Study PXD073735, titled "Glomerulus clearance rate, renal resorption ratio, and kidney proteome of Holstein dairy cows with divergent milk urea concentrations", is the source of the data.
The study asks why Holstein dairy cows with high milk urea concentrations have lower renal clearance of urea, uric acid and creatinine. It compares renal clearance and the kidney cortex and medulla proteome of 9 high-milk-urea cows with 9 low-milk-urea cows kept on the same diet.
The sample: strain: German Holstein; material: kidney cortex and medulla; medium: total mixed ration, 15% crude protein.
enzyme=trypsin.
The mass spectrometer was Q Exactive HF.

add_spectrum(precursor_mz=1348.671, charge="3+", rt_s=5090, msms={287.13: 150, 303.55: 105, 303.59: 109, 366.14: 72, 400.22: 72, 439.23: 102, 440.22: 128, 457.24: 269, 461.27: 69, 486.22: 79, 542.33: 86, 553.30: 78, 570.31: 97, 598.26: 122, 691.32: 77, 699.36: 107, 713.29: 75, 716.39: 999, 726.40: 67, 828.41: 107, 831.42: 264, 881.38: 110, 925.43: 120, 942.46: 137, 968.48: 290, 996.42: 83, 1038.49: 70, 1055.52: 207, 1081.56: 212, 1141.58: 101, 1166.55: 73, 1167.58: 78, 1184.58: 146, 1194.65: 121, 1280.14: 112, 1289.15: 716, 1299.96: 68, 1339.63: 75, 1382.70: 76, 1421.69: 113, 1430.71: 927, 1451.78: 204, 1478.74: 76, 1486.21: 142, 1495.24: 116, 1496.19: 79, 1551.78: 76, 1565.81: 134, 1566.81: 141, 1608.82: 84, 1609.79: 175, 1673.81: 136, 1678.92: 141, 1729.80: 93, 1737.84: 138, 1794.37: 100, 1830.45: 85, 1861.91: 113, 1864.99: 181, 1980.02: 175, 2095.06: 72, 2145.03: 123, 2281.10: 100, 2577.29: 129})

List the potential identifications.
1. GISQAIEENLEPWPQAWDDSVLNGSLLLHDPSASINK: 99%

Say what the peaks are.
716.39: y7, 1430.71: y26++, 1289.15: y24++, 968.48: y9, 457.24: b5, 831.42: y8, 1081.56: y10, 1055.52: b10, 1451.78: y14, 1864.99: y18, 1980.02: y19, 287.13: internal SQA, 1184.58: b11, 1486.21: y27-H2O++, 1678.92: y16, 1566.81: y15 isotope, 1737.84: y31++, 942.46: b9, 1565.81: y15, 2577.29: y24, 440.22: b5-NH3, 598.26: internal PQAWD, 1194.65: y11, 925.43: b9-NH3, 1495.24: y27++, 1421.69: y26-H2O++, 1280.14: y24-H2O++, 699.36: b7, 828.41: b8, 439.23: b5-H2O, 1794.37: y32++, 2281.10: y21, 570.31: b6, 1608.82: y29++, 486.22: internal IEEN, 1167.58: y22-H2O++, 553.30: b6-NH3, 1551.78: y28++, 713.29: internal PQAWDD, 1166.55: b11-H2O, 2095.06: y20, 400.22: internal ISQA, 461.27: y4, 726.40: y14++

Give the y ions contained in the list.
y4, y7, y8, y9, y10, y11, y14, y15, y16, y18, y19, y20, y21, y24, y26, y27, y28, y29, y31 and y32.

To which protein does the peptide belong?
PGM2 protein (PGM2, A6QQ11), residues 206 to 242.

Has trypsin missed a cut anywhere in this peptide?
No missed sites.